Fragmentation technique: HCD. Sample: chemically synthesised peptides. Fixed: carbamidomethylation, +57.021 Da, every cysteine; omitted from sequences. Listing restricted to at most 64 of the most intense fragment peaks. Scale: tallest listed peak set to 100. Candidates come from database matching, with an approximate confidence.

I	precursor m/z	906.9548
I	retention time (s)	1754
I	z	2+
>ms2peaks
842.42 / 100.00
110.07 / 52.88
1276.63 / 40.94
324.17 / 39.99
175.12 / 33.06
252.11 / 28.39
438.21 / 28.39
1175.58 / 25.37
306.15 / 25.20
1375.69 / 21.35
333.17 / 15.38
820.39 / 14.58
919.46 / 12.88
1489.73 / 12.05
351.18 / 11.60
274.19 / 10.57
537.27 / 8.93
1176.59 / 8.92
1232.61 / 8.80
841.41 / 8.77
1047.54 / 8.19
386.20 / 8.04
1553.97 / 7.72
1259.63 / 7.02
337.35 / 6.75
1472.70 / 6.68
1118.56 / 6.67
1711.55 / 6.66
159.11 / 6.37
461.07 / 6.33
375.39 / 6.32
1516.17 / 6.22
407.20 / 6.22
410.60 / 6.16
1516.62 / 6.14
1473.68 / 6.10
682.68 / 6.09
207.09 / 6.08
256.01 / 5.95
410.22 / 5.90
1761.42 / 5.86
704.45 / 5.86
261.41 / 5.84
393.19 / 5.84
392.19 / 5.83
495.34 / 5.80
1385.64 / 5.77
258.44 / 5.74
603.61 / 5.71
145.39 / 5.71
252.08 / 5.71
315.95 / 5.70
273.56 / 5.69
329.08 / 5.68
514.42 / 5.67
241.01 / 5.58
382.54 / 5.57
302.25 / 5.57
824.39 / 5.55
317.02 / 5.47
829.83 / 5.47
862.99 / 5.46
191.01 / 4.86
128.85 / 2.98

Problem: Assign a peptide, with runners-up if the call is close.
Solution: SVHNVTGAQVGLSCEVR, probability 99%

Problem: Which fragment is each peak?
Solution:
Imm-H	110.07
a2	159.11
y1	175.12
internal-HN	252.11
y2	274.19
b3-H2O	306.15
b3	324.17
internal-VHN	351.18
y3-NH3	386.20
b4	438.21
b5	537.27
y7	820.39
y8	919.46
y10	1118.56
y11	1175.58
y12	1276.63
y13	1375.69
y14-NH3	1472.70
y14	1489.73

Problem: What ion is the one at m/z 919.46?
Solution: At m/z 919.46: y8, corresponding to the last 8 residues (VGLSCEVR), charge 1+.

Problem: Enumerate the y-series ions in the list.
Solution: y1, y2, y7, y8, y10, y11, y12, y13 and y14.